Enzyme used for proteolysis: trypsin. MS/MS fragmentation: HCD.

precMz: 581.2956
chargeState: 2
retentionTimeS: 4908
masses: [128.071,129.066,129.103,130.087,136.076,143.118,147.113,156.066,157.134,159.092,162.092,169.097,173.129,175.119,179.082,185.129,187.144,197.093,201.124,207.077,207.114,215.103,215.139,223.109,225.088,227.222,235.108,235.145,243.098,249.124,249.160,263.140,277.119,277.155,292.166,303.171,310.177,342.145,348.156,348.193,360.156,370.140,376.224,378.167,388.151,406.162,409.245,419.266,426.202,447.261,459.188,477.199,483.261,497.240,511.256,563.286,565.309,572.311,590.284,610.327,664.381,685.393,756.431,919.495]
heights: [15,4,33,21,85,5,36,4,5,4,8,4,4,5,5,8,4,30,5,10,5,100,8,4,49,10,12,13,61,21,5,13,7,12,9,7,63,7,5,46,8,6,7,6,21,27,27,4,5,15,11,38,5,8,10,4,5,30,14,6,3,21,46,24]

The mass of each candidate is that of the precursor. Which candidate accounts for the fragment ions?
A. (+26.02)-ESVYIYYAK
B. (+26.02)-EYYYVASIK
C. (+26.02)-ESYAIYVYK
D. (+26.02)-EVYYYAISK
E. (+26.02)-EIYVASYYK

C fits best. b and y ions matched to peaks: 4 for A, 2 for B, 12 for C, 2 for D and 3 for E.

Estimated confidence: 90%
Labelled peaks: 128.071 = a(1) | 129.103 = y(1)-18 | 130.087 = y(1)-17 | 136.076 = Imm-Y | 147.113 = y(1) | 156.066 = b(1) | 157.134 = int AI-28 | 185.129 = int AI | 207.114 = int YA-28 | 215.103 = a(2) | 225.088 = b(2)-18 | 235.108 = int YA | 235.145 = int YV-28 | 243.098 = b(2) | 249.160 = int IY-28 | 263.140 = int YV | 277.155 = int IY | 292.166 = y(2)-18 | 310.177 = y(2) | 348.193 = int YAI | 376.224 = int IYV | 378.167 = a(3) | 388.151 = b(3)-18 | 406.162 = b(3) | 409.245 = y(3) | 426.202 = int YVY | 447.261 = int AIYV | 459.188 = b(4)-18 | 477.199 = b(4) | 511.256 = int YAIY | 572.311 = y(4) | 590.284 = b(5) | 685.393 = y(5) | 756.431 = y(6) | 919.495 = y(7)